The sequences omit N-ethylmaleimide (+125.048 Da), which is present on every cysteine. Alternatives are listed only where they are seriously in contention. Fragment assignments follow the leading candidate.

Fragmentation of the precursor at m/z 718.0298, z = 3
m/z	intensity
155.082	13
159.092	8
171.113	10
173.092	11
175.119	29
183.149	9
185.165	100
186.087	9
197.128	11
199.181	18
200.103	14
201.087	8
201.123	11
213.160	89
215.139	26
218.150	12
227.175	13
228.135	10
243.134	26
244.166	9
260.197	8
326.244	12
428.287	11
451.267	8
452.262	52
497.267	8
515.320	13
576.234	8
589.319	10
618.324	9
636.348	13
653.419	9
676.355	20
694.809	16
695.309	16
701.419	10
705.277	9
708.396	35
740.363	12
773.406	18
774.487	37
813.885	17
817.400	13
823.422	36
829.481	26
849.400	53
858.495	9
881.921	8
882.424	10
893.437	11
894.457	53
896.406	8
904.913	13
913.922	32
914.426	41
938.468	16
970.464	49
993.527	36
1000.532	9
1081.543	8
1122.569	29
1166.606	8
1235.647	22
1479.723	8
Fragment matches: 171.113 -> VA internal | 173.092 -> EA-CO internal | 185.165 -> a2 | 199.181 -> LL-CO internal | 201.087 -> EA internal | 201.123 -> y2-NH3 | 213.160 -> b2 | 215.139 -> LE-CO internal | 218.150 -> y2 | 227.175 -> LL internal | 243.134 -> LE internal | 326.244 -> b3 | 452.262 -> y4 | 497.267 -> y9^2 | 589.319 -> y5 | 618.324 -> y11^2 | 676.355 -> y6 | 740.363 -> y13^2 | 813.885 -> y14^2 | 817.400 -> y15-CH4SO^2 | 823.422 -> y7 | 849.400 -> y15^2 | 881.921 -> y16-CH4SO^2 | 882.424 -> y16-CH4SO^2 M+1 | 894.457 -> y8 | 904.913 -> y16-H2O^2 | 913.922 -> y16^2 | 914.426 -> y16^2 M+1 | 938.468 -> y17-CH4SO^2 | 970.464 -> y17^2 | 993.527 -> y9 | 1122.569 -> y10 | 1235.647 -> y11 | 1479.723 -> y13
Ranked matches:
1) VLLEAM[+15.9949]DELEVAFSHPHAK: 0.99
Intensity explained: 69%
Bonds covered: 14 of 18
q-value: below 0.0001
Source protein: Acetyl-CoA carboxylase, isoform A (Acc, A1Z784)
Protein positions: 1579-1597
Measured neutral mass: 2151.068 Da

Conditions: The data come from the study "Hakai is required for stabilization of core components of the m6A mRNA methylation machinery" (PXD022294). Sample organism: Drosophila melanogaster. Experimental condition: strain: S2R+; material: cells; genotype: control knockdown (lacZ dsRNA). Protease used: trypsin. The spectra come from Q Exactive Plus, and fragmentation was by HCD.